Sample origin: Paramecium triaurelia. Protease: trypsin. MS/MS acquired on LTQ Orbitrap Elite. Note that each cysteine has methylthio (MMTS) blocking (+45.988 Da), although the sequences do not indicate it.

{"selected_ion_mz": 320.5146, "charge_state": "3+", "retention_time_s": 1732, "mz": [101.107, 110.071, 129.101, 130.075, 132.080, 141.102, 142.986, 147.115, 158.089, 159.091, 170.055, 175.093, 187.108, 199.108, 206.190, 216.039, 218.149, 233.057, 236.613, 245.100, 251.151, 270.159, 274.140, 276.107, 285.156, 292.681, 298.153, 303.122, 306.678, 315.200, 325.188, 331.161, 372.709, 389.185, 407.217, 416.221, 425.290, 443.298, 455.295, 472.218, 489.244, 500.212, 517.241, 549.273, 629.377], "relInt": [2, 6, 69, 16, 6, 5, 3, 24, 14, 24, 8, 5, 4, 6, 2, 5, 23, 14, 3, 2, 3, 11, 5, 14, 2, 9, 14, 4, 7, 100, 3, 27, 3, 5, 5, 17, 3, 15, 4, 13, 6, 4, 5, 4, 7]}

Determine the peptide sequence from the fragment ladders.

In neutral form, the 3+ precursor at m/z 320.5146 has a mass of 958.522 Da.

y series | from C-terminus | start H2O + H+ (19.018):
y1 147.115: +128.097 = K
y2 218.149: +71.034 = A
y3 315.200: +97.051 = P
y4 443.298: +128.098 = K
y5 629.377: +186.079 = W
The last y ion falls 330.15 short of MH+, which corresponds to a gap of unknown composition

b-ion ladder, read starting at the N-terminus, from a single proton (1.007):
b 331.161: +330.154 = a gap of unknown composition
b 517.241: +186.080 = W

What the steps support is {330.154}WKPAK; they leave the rest open.

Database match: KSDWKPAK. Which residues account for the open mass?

330.154 = KSD (calculated 330.154)
Its calculated mass is 958.524 Da, and the precursor gives 958.522.

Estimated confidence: 99%
Peaks accounted for: 101.107 is a1 | 129.101 is y1-H2O | 147.115 is y1 | 159.091 is imm W | 199.108 is b2-NH3 | 218.149 is y2 | 306.678 is y5-NH3++ | 315.200 is y3 | 331.161 is b3 | 372.709 is y6++ | 407.217 is b7++ | 416.221 is y7++ | 425.290 is y4-H2O | 443.298 is y4 | 489.244 is a4 | 500.212 is b4-NH3 | 517.241 is b4 | 629.377 is y5